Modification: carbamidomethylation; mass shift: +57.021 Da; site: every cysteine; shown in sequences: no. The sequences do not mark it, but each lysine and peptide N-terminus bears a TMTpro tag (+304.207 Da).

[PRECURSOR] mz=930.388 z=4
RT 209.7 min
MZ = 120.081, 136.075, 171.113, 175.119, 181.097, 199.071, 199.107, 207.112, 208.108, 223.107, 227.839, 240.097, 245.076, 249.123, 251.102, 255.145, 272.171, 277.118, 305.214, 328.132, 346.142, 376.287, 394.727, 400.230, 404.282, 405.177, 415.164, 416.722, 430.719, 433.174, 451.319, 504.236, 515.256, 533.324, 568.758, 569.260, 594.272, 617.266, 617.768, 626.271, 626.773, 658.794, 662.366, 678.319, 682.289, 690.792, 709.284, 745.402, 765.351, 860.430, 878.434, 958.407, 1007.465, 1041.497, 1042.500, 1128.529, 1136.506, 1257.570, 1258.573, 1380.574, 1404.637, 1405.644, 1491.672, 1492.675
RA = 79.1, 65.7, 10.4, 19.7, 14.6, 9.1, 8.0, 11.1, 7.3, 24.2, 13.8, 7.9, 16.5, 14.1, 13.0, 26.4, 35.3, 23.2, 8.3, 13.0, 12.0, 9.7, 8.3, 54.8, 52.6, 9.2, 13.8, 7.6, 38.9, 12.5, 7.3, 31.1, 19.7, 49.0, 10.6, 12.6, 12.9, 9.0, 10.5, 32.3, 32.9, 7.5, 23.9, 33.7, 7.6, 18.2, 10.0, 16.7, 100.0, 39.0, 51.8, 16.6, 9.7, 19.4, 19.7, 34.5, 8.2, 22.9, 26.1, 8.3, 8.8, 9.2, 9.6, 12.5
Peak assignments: 175.119 y1+, 272.171 y2+, 400.230 y3+, 515.256 y4+, 678.319 y5+, 765.351 y6+, 878.434 y7+, 1041.497 y8+, 1128.529 y9+, 1257.570 y10+, 1404.637 y11+, 1491.672 y12+, 404.282 b1+, 533.324 b2+, 662.366 b3+, 958.407 b5+, 255.145 y2-NH3+, 249.123 y4-H2O++, 430.719 y7-H2O++, 745.402 b4-H3PO4+, 860.430 b5-H3PO4+, 1007.465 b6-H3PO4+, 1136.506 b7-H3PO4+, 1380.574 b9-H3PO4+, 376.287 a1+, 171.113 internal PT-CO, 181.097 internal PT-H2O, 199.107 internal PT, 223.107 internal SY-CO, 245.076 internal ED, 251.102 internal SY, 277.118 internal EF, 328.132 internal PTM[+15.9949]-H2O, 346.142 internal PTM[+15.9949], 405.177 internal FEQ, 433.174 internal PTM[+15.9949]S, 709.284 internal PTM[+15.9949]SFE, 120.081 immonium F, 136.075 immonium Y, 305.214 intact tag, 1042.500 y8+ 13C, 1258.573 y10+ 13C, 1405.644 y11+ 13C, 1492.675 y12+ 13C
Match: VEET[+79.9663]DM[+15.9949]EDEFEQPTM[+15.9949]SFESYLSYDQPR
ID confidence: firm, 99%
Also possible: none found
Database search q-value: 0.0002 | Protein: Elongin-A (ELOA, Q14241) | Position in protein: 391-417 | Precursor neutral mass: 3717.523 Da | Residues whose order the peaks leave open: T4-D5, M6-M15

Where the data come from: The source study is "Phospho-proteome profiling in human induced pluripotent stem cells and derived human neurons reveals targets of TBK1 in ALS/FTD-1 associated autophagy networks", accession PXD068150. Sample origin: Homo sapiens. Conditions of this sample: method: TMTpro 18-plex, Orbitrap HCD MS2. The peptides come from proteins digested with trypsin. Fragmentation type: HCD.